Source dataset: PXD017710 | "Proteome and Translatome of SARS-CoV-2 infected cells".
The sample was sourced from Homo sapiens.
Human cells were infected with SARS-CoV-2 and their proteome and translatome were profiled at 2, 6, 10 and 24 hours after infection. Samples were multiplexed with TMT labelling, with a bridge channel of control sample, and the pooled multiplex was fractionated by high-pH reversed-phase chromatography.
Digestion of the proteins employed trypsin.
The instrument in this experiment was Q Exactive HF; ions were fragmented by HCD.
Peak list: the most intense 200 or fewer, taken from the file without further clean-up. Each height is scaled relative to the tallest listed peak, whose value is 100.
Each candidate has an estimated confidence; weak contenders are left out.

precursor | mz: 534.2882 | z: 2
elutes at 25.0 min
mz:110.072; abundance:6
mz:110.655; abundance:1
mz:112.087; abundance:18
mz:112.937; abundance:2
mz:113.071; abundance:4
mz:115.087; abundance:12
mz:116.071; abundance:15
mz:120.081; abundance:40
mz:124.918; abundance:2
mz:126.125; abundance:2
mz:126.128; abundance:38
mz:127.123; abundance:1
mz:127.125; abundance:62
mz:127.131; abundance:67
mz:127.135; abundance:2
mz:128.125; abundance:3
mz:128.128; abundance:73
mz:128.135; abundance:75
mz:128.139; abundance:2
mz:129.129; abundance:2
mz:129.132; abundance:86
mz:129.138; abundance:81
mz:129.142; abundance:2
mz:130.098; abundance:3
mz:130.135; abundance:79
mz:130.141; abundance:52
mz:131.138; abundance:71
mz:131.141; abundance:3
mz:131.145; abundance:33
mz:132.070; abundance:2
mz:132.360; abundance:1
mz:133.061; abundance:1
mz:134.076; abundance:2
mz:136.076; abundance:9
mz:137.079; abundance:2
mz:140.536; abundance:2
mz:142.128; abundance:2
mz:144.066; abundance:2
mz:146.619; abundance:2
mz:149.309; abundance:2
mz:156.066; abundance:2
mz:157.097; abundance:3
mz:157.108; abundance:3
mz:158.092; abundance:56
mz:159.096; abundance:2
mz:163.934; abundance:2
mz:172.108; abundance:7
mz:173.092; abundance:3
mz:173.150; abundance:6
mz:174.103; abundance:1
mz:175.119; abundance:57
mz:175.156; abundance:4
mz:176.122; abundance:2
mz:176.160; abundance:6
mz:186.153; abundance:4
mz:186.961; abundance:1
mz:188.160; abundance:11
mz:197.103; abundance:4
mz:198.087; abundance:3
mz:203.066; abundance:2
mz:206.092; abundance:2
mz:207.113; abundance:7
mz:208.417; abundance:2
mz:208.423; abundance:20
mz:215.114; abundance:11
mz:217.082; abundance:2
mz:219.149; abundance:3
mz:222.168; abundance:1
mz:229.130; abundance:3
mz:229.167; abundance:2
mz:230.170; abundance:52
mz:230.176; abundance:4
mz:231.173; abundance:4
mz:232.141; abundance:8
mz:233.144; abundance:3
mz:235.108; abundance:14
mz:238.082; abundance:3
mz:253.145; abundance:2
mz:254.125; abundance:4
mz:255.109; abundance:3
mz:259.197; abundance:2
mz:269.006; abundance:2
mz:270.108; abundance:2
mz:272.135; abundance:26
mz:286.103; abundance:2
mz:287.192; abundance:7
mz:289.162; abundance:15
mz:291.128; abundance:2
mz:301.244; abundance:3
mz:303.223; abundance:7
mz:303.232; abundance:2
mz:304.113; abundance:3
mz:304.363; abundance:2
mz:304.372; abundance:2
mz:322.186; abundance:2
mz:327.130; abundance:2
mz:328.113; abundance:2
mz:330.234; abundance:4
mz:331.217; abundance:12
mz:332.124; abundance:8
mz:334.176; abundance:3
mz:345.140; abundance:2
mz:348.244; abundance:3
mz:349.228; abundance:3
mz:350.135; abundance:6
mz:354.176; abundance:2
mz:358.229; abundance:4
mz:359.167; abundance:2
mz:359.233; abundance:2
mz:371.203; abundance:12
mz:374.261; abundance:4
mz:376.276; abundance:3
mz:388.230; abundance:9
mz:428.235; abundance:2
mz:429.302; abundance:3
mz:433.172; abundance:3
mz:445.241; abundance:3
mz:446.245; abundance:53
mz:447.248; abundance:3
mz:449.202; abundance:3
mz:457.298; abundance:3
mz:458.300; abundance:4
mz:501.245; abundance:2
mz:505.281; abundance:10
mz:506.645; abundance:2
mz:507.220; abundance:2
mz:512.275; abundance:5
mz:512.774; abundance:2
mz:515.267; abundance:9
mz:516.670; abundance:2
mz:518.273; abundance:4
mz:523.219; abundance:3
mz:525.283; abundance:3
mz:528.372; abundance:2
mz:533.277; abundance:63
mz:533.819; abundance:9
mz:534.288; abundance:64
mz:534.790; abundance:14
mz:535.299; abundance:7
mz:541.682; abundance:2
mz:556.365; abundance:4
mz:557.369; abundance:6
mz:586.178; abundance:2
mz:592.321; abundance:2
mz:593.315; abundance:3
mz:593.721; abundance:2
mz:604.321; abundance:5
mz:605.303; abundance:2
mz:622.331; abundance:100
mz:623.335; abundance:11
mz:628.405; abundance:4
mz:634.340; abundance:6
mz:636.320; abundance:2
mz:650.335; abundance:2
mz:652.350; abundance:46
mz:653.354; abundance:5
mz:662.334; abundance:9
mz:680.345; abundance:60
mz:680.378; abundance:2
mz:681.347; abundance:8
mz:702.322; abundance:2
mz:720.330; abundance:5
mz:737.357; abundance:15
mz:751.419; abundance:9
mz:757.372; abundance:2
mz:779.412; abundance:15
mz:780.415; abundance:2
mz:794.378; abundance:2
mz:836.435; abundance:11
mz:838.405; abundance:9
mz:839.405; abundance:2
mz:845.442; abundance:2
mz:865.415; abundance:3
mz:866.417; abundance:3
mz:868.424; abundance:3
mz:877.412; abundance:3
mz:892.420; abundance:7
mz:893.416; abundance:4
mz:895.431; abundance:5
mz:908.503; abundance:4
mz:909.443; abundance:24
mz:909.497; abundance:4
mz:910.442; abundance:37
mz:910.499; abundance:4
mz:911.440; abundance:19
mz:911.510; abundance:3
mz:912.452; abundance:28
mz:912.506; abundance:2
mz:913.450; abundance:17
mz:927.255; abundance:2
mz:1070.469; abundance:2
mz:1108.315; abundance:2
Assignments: 622.331 [y6]; 129.132 [reporter]; 129.138 [reporter]; 130.135 [reporter]; 128.135 [reporter]; 128.128 [reporter]; 131.138 [reporter]; 127.131 [reporter]; 534.288 [parent^2]; 127.125 [reporter]; 680.345 [b4]; 175.119 [y1]; 158.092 [y1-NH3]; 446.245 [b2]; 130.141 [reporter]; 230.170 [intact tag]; 652.350 [a4]; 120.081 [imm(F)]; 126.128 [reporter]; 131.145 [reporter]; 272.135 [y3-NH3]; 112.087 [imm(R-NH3)]; 289.162 [y3]; 737.357 [y7]; 779.412 [b5]; 534.790 [parent^2 iso1]; 235.108 [int. SF]; 371.203 [y4-NH3]; 331.217 [b1]; 623.335 [y6 iso1]; 836.435 [b6]; 215.114 [y2-NH3]; 505.281 [a3]; 515.267 [b3-H2O]; 388.230 [y4]; 751.419 [a5]; 662.334 [b4-H2O]; 681.347 [b4 iso1]; 332.124 [int. DSF-H2O]; 232.141 [y2]; 303.223 [a1]; 207.113 [int. SF-CO]; 350.135 [int. DSF]; 604.321 [y6-H2O]; 653.354 [a4 iso1]; 720.330 [y7-NH3]; 518.273 [y5-NH3]; 231.173 [intact tag iso1]; 447.248 [b2 iso1]; 449.202 [int. DSFV]; 525.283 [parent-H2O^2]; 157.108 [y1-H2O]; 131.141 [reporter]; 233.144 [y2 iso1]; 334.176 [int. SFV]; 128.125 [reporter]; 157.097 [int. VG]; 126.125 [reporter]; 159.096 [y1-NH3 iso1]; 203.066 [int. DS]; 129.142 [reporter]; 605.303 [y6-NH3]; 129.129 [reporter]; 780.415 [b5 iso1]; 128.139 [reporter]; 127.135 [reporter]; 428.235 [b2-H2O]; 176.122 [y1 iso1]; 127.123 [reporter]
Call: [TMT6plex]-TDSFVGGR (0.99)
Theoretical neutral mass: 1066.5610 Da
Intensity explained: 73%
Bonds covered: 6 of 7
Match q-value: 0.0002
Species: Homo sapiens